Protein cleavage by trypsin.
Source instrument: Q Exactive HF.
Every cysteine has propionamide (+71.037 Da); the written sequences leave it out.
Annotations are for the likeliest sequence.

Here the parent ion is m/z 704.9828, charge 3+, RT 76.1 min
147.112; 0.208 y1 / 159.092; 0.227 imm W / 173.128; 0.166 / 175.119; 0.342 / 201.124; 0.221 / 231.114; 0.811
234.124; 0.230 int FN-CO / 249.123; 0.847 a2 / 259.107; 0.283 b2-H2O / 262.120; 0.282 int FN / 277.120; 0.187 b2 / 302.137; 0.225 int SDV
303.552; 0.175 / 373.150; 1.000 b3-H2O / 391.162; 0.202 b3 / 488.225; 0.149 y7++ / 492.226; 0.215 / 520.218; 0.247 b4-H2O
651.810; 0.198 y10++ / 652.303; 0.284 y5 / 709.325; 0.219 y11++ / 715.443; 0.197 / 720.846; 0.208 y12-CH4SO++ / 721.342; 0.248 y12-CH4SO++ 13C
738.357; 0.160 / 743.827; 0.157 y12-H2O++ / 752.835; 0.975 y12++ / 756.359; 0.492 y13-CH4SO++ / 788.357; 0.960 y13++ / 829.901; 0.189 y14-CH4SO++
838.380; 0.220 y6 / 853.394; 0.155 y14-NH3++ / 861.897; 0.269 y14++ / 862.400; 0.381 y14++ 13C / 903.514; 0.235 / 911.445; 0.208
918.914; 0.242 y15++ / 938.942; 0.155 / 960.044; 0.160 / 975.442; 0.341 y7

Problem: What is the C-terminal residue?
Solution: Lysine (K)

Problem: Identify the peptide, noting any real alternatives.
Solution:
1. EFNFASDVLDHWTQM[+15.9949]EK [confident]

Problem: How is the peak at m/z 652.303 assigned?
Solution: The peak at m/z 652.303 is y5: the last 5 residues (TQMEK), charge 1+.

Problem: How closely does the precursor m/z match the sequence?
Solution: The computed m/z is 704.9826; the error is therefore +0.3 ppm.

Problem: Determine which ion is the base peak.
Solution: The peak at m/z 373.150 is assigned to b3-H2O, which represents the first 3 residues (EFN), charge 1+ after loss of water.

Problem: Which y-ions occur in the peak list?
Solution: y1, y5, y6, y7, y10, y11, y12, y13, y14 and y15.